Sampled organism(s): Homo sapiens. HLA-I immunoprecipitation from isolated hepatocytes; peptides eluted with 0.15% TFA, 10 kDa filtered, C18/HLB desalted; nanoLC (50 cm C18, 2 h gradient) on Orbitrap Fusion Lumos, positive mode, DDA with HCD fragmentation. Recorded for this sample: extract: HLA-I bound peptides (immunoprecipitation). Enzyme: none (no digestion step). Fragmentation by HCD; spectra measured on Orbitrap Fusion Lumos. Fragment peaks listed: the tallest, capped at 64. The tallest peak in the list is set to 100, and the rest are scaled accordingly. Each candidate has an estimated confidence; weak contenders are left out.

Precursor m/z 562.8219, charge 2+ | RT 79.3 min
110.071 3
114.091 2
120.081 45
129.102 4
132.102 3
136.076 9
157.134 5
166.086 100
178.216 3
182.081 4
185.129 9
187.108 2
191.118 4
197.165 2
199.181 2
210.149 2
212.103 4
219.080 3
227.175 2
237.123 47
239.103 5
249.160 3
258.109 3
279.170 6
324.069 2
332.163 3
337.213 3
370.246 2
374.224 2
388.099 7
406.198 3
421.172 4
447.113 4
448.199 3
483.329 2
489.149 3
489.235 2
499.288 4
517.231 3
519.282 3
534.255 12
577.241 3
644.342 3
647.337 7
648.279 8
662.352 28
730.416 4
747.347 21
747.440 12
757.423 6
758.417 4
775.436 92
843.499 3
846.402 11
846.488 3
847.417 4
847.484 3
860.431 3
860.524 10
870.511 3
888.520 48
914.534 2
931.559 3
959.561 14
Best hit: KIQEYIIAF (prob. 0.99)
Modifications: none
Elemental formula: C55H85N11O14
Calculated monoisotopic mass: 1123.6277 Da
Precursor error: +1.3 ppm
Intensity explained: 75%
Taxon: Homo sapiens
Matched peaks:
ion	m/z
imm(F)	120.081
imm(Y)	136.076
int. IA-CO	157.134
y1	166.086
int. IA	185.129
int. II-CO	199.181
int. II	227.175
y2	237.123
int. QE	258.109
b3	370.246
int. EYI	406.198
int. QEY	421.172
b4	499.288
int. EYII	519.282
int. IQEY	534.255
b5-H2O	644.342
b5	662.352
a6	747.440
b6-H2O	757.423
b6	775.436
a7	860.524
b7-H2O	870.511
b7	888.520
a8	931.559
b8	959.561